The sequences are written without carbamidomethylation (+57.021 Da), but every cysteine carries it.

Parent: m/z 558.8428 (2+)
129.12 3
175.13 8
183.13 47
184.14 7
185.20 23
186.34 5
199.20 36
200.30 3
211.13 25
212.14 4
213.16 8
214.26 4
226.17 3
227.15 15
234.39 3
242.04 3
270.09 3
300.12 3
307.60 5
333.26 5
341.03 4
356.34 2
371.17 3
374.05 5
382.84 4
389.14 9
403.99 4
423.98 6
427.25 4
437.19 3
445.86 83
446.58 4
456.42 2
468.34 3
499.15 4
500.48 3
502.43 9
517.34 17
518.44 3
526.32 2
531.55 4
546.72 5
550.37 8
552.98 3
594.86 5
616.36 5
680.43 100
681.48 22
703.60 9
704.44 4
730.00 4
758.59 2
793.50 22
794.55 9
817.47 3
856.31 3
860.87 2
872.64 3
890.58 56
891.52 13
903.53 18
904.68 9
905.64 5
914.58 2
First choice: ILPIYQTLR, 99%
Molecular formula: C53H89N13O13
Error: +0.7 ppm
Cleavages seen: 7 of 8
Peaks accounted for: [(175.13, "y1"), (199.20, "a2"), (227.15, "b2"), (389.14, "y3"), (445.86, "y7(2+)"), (502.43, "y8(2+)"), (517.34, "y4"), (518.44, "y4 isotope"), (680.43, "y5"), (681.48, "y5 isotope"), (793.50, "y6"), (794.55, "y6 isotope"), (890.58, "y7"), (891.52, "y7 isotope"), (914.58, "a8")]

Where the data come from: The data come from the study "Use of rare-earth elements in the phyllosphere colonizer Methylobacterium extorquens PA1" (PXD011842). Taxon: Methylorubrum extorquens PA1. Experimental condition: strain: PA1; material: bacterial cells; setting: in planta (Arabidopsis thaliana phyllosphere). The proteins underwent trypsin digestion. Instrument: Orbitrap Fusion; fragmentation: HCD. Fragment m/z values are accurate only to about 0.5.